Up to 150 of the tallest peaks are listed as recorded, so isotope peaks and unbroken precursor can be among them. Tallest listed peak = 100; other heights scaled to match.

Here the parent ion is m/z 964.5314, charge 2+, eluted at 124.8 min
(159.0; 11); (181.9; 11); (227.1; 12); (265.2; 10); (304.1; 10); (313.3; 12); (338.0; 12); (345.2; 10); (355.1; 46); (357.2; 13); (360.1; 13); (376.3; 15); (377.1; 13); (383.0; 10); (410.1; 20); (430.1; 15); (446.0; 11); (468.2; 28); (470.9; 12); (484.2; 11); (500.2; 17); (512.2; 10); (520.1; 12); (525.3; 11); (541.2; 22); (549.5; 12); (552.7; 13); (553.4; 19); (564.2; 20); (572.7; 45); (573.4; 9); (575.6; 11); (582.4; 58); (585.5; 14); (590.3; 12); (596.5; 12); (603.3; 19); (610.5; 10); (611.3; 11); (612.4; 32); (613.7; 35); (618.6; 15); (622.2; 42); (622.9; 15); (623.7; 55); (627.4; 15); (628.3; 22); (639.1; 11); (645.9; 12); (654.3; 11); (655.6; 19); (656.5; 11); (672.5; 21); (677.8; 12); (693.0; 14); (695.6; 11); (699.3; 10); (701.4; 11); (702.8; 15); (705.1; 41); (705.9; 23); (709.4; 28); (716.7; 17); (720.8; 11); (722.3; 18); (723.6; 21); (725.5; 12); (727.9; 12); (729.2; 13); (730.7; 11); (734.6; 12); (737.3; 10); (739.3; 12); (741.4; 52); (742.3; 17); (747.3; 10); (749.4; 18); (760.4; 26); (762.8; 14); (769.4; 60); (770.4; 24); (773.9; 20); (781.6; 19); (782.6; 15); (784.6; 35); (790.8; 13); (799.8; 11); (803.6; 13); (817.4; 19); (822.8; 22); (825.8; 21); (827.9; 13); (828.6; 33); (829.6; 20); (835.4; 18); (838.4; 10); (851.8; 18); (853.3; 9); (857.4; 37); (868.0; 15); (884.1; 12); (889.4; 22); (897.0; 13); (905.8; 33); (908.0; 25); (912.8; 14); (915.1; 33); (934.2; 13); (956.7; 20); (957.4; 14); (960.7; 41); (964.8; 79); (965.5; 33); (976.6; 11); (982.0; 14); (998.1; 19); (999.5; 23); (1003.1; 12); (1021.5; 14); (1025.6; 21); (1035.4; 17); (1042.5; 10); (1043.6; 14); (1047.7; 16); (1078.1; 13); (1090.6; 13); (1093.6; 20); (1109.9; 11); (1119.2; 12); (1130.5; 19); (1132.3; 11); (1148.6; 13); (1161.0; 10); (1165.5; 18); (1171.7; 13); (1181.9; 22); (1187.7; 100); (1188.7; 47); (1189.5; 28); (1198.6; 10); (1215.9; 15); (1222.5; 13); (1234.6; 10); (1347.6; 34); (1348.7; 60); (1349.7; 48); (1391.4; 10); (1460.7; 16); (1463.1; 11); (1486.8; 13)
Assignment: LLQLLC[Carbamidomethyl]PDFPLELTQK (near certain)
Modifications: carbamidomethylation on C6 | Formula: C89H146N20O25S | Theoretical neutral mass: 1927.0489 Da | Source protein: Centriolar satellite-associated tubulin polyglutamylase complex regulator 1 (CSTPP1, Q9H6J7) | Location: 104-119 | Termini: one end was not made by the enzyme | Order not shown by the fragments: D8-F9, P10-L13, T14-K16
Peak assignments:
376.3 y3
828.6 y7
1090.6 y9
1187.7 y10
1347.6 y11
1460.7 y12
227.1 b2
355.1 b3
468.2 b4
741.4 b6
838.4 b7
553.4 a5
742.3 b6 13C
829.6 y7 13C
1188.7 y10 13C

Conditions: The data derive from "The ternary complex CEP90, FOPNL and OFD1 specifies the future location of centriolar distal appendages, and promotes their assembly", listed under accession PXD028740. The analysed material came from Homo sapiens. The sample: strain: HEK293 Flp-In T-REx; material: centrosome-nucleus complexes; extract: streptavidin pull-down (BioID). The proteins underwent trypsin digestion. Acquisition details: instrument Orbitrap Fusion, fragmentation CID. Fragments were measured at unit resolution, so match them within 0.5 m/z.